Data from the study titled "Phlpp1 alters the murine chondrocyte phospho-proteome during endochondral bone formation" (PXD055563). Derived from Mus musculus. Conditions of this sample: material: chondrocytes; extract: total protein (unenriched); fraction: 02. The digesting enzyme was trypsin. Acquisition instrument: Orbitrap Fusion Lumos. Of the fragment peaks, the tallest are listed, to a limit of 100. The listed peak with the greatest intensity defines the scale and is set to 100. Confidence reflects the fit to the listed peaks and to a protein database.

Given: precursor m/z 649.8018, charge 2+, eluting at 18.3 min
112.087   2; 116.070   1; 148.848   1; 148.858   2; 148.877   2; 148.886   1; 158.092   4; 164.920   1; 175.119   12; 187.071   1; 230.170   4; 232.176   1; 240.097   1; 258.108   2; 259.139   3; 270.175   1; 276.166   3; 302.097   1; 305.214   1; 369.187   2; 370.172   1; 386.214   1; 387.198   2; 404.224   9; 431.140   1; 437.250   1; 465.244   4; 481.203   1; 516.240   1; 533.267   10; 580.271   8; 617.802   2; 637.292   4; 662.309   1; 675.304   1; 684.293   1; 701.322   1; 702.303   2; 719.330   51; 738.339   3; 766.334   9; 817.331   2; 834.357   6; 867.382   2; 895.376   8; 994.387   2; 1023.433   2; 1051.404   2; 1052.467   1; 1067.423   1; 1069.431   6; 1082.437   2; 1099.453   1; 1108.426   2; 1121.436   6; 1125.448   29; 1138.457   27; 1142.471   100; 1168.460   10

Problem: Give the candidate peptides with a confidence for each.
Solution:
#1 (tmtpro)-C(cam)DGEEQTR (prob. 0.99)

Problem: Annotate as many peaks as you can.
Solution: 112.087 [immonium R-NH3], 158.092 [y1-NH3], 175.119 [y1], 259.139 [y2-NH3], 276.166 [y2], 302.097 [DGE internal], 305.214 [whole tag], 386.214 [y3-H2O], 387.198 [y3-NH3], 404.224 [y3], 431.140 [DGEE internal], 437.250 [a1], 465.244 [b1], 516.240 [y4-NH3], 533.267 [y4], 580.271 [b2], 637.292 [b3], 662.309 [y5], 701.322 [y6-H2O], 702.303 [y6-NH3], 719.330 [y6], 738.339 [a4], 766.334 [b4], 817.331 [y7-NH3], 834.357 [y7], 867.382 [a5], 895.376 [b5], 1023.433 [b6]

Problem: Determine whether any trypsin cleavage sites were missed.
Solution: No missed cleavages.

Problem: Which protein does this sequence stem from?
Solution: NIF3-like protein 1 (Nif3l1, Q9EQ80), residues 200 to 207; the same sequence is also encoded elsewhere (other genes: 1).